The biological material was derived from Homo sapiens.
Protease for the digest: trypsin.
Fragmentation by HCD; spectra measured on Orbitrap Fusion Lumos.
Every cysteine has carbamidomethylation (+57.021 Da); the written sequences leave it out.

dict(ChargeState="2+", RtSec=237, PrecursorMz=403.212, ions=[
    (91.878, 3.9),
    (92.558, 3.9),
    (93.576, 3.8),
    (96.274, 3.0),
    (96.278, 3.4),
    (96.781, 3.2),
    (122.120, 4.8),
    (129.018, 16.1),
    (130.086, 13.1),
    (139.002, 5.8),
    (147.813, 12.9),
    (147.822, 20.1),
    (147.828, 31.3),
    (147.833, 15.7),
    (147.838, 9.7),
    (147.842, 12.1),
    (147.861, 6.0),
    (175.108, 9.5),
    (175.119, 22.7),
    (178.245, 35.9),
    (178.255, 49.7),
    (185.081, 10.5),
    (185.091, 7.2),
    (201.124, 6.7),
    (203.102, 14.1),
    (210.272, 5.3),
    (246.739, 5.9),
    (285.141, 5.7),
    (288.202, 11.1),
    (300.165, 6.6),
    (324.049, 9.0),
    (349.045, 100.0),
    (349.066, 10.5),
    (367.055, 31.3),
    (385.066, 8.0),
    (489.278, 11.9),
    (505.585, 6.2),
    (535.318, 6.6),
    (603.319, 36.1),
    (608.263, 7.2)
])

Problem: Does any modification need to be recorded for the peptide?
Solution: None.

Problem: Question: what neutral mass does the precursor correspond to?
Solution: The neutral mass is 804.409 Da, from (m/z − 1.00728) × 2.

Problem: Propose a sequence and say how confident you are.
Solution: TTNSQVR - 90%

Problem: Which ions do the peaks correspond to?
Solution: y1 at 175.12, y4 at 489.28, y5 at 603.32, b2 at 203.10, b2-H2O at 185.09, a2 at 175.11

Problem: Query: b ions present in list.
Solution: b2.

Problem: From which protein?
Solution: Plasminogen (PLG, P00747), residues 337 to 343.

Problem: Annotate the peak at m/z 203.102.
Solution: The ion at m/z 203.102 is b2, corresponding to the first 2 residues (TT), charge 1+.

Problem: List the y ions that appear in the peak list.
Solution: y1, y4 and y5.